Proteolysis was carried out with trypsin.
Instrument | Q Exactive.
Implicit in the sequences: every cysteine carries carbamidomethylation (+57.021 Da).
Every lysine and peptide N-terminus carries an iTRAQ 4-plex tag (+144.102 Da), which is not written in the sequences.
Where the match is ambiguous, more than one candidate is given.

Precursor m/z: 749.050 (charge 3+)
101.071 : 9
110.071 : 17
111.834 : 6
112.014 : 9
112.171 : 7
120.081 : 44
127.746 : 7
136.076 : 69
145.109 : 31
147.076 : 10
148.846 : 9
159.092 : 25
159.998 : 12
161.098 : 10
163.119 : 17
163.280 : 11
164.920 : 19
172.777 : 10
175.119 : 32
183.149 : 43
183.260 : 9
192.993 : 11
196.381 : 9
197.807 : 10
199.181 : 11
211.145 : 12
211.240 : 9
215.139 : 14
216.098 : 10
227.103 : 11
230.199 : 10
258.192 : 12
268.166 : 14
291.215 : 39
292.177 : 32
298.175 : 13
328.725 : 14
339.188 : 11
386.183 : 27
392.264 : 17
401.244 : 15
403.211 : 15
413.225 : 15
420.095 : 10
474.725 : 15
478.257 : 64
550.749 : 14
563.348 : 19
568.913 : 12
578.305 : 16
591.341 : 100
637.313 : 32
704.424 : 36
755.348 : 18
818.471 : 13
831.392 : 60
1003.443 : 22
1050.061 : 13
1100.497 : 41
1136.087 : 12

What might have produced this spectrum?
1. FWLIPIGSSPGDGHSFPMR: 99%

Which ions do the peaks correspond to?
110.07 [imm H], 120.08 [imm F], 145.11 [tag ion], 159.09 [imm W], 175.12 [y1], 183.15 [internal IP-CO], 211.15 [internal IP], 268.17 [internal PIG], 292.18 [b1], 386.18 [y3-NH3], 403.21 [y3], 478.26 [b2], 550.75 [y10(2+)], 563.35 [a3], 591.34 [b3], 637.31 [y5], 704.42 [b4], 831.39 [y7], 1003.44 [y9], 1100.50 [y10]

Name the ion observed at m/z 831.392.
mz=831.392; ion=y7; description=the last 7 residues (GHSFPMR), charge 1+

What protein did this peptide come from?
Palmitoyltransferase ZDHHC15 (Zdhhc15, Q8BGJ0), residues 280 to 298.

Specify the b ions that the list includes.
b1, b2, b3 and b4.

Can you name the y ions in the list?
y1, y3, y5, y7, y9 and y10.